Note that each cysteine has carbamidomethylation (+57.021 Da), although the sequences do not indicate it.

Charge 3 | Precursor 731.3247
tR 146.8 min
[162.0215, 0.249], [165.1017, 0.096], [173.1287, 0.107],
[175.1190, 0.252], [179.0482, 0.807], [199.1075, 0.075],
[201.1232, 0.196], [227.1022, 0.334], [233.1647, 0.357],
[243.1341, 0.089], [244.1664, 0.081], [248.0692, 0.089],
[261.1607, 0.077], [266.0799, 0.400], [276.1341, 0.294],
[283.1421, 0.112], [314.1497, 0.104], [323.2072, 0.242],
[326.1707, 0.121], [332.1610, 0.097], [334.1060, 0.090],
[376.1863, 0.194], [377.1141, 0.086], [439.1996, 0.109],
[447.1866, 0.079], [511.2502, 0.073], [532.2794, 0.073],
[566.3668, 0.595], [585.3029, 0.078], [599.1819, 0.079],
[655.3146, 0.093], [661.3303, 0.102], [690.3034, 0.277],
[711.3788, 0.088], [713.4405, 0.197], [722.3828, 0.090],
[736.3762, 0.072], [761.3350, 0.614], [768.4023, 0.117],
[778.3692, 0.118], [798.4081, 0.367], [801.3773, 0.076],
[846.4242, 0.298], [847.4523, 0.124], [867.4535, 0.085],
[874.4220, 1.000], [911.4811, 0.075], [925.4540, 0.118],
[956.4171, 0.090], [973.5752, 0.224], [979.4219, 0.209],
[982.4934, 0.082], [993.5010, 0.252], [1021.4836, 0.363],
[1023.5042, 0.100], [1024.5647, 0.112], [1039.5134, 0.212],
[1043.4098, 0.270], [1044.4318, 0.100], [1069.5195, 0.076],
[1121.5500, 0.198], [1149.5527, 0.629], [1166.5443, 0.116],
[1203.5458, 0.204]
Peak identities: y1 at 179.0482, y2 at 266.0799, y5 at 599.1819, y9 at 1043.4098, b5 at 690.3034, b6 at 761.3350, b7 at 874.4220, b8 at 1021.4836, b8(2+) at 511.2502, b9 at 1149.5527, y2-18 at 248.0692, y3-18 at 377.1141, y9-64 at 979.4219, b3-17 at 447.1866, a7 at 846.4242, a8 at 993.5010, a9 at 1121.5500, internal-PSF-18 at 314.1497, internal-PSF at 332.1610, internal-GM[+15.9949]E at 334.1060
Hits:
1) FRCPEALFQPSFLGM[+15.9949]ESC (confidence 90%)
Modified residues: oxidation on M15; Calculated monoisotopic mass: 2190.9537 Da; Intensity explained: 47%; Bond coverage: 8 of 17; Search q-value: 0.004; Precursor neutral mass: 2190.952 Da; Order not fixed by the main ion series: F1-E5, P10-L13, G14-E16

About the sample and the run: Sample: Mus musculus. Sample details: material: whole brain lysate immunoprecipitate; treatment: control IgG IP; extract: gel plug in-gel tryptic digest. Enzyme used for proteolysis: trypsin. MS/MS acquired on Q Exactive Plus.